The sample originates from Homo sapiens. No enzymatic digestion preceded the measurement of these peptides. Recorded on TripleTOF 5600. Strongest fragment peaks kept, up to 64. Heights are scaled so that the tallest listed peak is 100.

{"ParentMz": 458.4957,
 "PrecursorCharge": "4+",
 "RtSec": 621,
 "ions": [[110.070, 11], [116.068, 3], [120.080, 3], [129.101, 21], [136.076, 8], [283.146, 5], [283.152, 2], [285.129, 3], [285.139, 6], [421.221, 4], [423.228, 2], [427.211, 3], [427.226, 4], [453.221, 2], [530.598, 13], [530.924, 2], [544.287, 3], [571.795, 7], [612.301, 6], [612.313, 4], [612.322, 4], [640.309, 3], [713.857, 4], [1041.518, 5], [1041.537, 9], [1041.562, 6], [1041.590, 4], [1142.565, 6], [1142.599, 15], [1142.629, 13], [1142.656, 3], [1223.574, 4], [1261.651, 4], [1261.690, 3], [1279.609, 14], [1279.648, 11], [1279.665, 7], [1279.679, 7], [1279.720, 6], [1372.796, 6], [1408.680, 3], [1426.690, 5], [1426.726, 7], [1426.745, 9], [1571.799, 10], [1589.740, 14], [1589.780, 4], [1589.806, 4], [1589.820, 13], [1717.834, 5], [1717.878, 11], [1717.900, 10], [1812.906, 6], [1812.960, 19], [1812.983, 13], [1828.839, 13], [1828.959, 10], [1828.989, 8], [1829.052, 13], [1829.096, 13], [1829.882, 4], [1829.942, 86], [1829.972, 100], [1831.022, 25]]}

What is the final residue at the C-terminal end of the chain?
Proline, symbol P.

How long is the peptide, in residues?
16 residues.

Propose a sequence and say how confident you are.
LKYFHTSVSRPGRGEP, secure

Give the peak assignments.
y(1) at 116.068; y(6) at 612.313; y(10) at 1041.537; y(11) at 1142.599; y(11)++ at 571.795; y(12) at 1279.648; y(12)++ at 640.309; y(12)+++ at 427.226; y(13) at 1426.726; y(13)++ at 713.857; y(14) at 1589.780; y(14)+++ at 530.598; y(15) at 1717.878; y(12)-H2O at 1261.651; y(13)-H2O at 1408.680; y(14)-H2O at 1571.799; imm. H at 110.070; imm. F at 120.080; imm. Y at 136.076; y(14)+++ isotope at 530.924